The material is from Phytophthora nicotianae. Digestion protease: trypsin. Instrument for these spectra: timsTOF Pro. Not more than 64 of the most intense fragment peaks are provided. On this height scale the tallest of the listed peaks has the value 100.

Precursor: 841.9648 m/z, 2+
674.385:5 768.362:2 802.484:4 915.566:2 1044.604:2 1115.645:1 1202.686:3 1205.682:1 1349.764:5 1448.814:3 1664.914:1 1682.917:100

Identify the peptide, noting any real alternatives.
1. SFVFSAELKPLSTTR (0.99)

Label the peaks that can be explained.
- 1682.917: precursor
- 674.385: y6
- 1349.764: y12
- 802.484: y7
- 1202.686: y11
- 1448.814: y13
- 1044.604: y9
- 915.566: y8
- 768.362: b7
- 1115.645: y10

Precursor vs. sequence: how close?
The error is +6.6 ppm relative to the theoretical m/z of 841.9592.

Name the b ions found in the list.
b7.

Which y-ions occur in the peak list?
y6, y7, y8, y9, y10, y11, y12 and y13.

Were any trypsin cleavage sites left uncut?
Zero.